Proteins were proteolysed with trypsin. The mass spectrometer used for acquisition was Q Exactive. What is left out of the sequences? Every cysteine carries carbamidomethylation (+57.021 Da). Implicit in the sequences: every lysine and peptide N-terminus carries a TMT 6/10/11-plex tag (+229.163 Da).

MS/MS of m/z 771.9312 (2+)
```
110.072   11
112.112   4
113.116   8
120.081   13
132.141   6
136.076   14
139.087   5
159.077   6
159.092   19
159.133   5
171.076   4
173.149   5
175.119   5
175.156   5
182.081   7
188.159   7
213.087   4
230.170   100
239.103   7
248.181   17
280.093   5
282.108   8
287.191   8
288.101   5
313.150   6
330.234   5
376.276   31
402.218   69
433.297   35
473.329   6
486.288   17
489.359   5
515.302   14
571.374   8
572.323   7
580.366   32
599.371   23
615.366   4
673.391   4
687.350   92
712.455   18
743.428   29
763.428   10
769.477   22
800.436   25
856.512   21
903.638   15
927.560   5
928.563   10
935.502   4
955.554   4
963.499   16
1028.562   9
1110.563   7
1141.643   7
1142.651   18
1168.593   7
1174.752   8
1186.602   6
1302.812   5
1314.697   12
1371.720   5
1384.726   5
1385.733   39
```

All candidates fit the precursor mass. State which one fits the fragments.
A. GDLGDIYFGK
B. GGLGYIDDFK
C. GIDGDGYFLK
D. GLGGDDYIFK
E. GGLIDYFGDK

A fits best. Count of matched b and y ions: 15 for A, 2 for B, 8 for C, 2 for D and 2 for E.

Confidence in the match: firm, 99%
Peak identities:
120.081 → Imm-F
136.076 → Imm-Y
230.170 → whole tag
287.191 → b1
376.276 → y1
402.218 → b2
433.297 → y2
515.302 → b3
572.323 → b4
580.366 → y3
687.350 → b5
743.428 → y4
800.436 → b6
856.512 → y5
935.502 → a7
963.499 → b7
1028.562 → y7
1110.563 → b8
1141.643 → y8